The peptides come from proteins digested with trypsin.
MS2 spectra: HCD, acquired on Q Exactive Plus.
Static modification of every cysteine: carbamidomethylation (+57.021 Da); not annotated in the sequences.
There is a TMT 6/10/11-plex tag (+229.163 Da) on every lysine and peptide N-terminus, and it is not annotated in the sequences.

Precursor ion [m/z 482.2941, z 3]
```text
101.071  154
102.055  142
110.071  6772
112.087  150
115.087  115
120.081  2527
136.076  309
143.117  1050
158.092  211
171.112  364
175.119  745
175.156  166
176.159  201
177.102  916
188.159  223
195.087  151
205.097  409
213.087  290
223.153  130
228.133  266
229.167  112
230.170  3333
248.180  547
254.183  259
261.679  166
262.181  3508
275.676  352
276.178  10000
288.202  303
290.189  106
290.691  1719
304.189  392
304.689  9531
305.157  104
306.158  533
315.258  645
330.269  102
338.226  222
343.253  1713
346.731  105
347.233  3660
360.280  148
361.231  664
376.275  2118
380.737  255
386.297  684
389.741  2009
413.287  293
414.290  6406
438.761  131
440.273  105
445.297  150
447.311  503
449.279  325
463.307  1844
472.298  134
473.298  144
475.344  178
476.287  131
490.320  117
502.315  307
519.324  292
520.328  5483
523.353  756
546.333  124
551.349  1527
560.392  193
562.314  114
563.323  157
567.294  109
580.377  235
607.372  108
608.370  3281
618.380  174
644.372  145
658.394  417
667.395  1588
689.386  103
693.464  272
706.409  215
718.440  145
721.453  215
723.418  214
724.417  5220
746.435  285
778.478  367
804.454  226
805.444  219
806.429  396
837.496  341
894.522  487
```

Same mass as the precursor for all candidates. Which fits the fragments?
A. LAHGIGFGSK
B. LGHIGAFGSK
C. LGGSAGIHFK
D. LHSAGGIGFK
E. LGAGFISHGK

LAHGIGFGSK, candidate A.

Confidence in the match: 99%
Ions assigned:
376.275,y1 +K
463.307,y2 +S
520.328,y3 +G
667.395,y4 +F
724.417,y5 +G
837.496,y6 +I
894.522,y7 +G
343.253,b1 +L
414.290,b2 +A
551.349,b3 +H
276.178,b3 2+
608.370,b4 +G
304.689,b4 2+
721.453,b5 +I
361.231,b5 2+
778.478,b6 +G
389.741,b6 2+
445.297,y2-H2O
223.153,y2-H2O 2+
502.315,y3-H2O
706.409,y5-H2O
438.761,y7-H2O 2+
380.737,b6-H2O 2+
315.258,a1
386.297,a2
523.353,a3
580.377,a4
693.464,a5
476.287,prec-H2O 3+
143.117,GI-CO internal
171.112,GI internal
177.102,GF-CO internal
195.087,HG internal
205.097,GF internal
228.133,GIG internal
110.071,Imm-H
120.081,Imm-F
230.170,cleaved tag